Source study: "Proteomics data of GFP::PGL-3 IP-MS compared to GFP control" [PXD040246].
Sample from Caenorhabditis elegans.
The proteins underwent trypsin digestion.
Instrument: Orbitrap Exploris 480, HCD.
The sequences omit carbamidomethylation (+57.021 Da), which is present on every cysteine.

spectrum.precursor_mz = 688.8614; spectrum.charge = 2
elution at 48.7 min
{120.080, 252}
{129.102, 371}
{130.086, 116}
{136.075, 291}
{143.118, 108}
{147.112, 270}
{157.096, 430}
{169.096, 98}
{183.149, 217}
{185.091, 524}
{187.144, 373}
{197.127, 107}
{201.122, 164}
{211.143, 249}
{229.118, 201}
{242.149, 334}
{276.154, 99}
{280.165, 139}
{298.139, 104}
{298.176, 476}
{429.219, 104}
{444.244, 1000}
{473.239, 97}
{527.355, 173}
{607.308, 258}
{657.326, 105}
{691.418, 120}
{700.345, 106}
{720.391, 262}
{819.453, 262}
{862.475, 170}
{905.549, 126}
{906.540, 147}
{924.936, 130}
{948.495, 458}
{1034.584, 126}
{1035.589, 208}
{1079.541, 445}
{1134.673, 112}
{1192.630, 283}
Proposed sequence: SPLMEVLYPAEK
Confidence: 0.99
Next best: none
Calculated mass: 1375.7057 Da
Bonds covered: 9 of 11
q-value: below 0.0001
Source protein: DNA polymerase (pola-1, C7IVS4)
Protein's organism: Caenorhabditis elegans
Order not fixed by the main ion series: S1-P2, P9-A10
Peak annotations:
ion	m/z
y1 +K	147.11
y2 +E	276.15
y4 +PA	444.24
y5 +Y	607.31
y6 +L	720.39
y7 +V	819.45
y8 +E	948.50
y9 +M	1079.54
y10 +L	1192.63
b2 +SP	185.09
b3 +L	298.18
b4 +M	429.22
b6 +EV	657.33
y1-H2O	129.10
y1-NH3	130.09
b3-H2O	280.17
a2	157.10
internal PA	169.10
internal PL-CO	183.15
internal EV-CO	201.12
internal PL	211.14
internal EV	229.12
internal PAE	298.14
internal LMEV	473.24
Imm-Y	136.08